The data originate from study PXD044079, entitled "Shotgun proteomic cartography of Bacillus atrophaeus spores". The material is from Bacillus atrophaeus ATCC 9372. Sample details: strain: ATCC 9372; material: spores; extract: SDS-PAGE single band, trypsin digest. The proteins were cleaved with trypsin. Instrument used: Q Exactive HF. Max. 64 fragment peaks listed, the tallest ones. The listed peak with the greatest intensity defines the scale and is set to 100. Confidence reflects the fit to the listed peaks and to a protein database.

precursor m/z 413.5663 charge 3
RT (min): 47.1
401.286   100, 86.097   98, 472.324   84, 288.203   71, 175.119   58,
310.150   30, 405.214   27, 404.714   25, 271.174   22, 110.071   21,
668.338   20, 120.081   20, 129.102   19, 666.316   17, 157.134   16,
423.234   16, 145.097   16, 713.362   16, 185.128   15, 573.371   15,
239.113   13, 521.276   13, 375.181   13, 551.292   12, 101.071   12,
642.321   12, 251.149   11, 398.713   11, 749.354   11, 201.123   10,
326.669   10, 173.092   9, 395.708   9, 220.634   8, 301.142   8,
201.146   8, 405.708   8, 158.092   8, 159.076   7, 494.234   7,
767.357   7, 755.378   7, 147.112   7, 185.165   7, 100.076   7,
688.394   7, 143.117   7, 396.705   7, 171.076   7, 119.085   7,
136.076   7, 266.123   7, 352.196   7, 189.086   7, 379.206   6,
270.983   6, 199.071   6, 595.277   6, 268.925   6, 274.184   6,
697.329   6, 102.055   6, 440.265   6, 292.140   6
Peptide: ATHLQDTAILR
Confidence: very strong, 99%
Calculated monoisotopic mass: 1237.6779 Da | Precursor error: -0.7 ppm | Intensity explained: 67% | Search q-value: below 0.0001 | Protein match: 2,5-diketo-D-gluconic acid reductase (BATR1942_12310, A0ABM5LZU6) | Residues: 2-12 | Taxon: Bacillus atrophaeus | Measured neutral mass: 1237.677 Da | Residues whose order the peaks leave open: A1-T2
Peak labels:
mz,ion
175.12,y1
288.20,y2
401.29,y3
201.15,y3++
472.32,y4
573.37,y5
688.39,y6
173.09,b2
310.15,b3
423.23,b4
551.29,b5
666.32,b6
158.09,y1-NH3
271.17,y2-NH3
292.14,b3-H2O
749.35,b7-H2O
375.18,b7-H2O++
145.10,a2
157.13,internal-AI-CO
185.13,internal-AI
239.11,internal-TH
251.15,internal-HL
352.20,internal-THL
379.21,internal-HLQ
494.23,internal-HLQD
86.10,immonium L/I
101.07,immonium Q
110.07,immonium H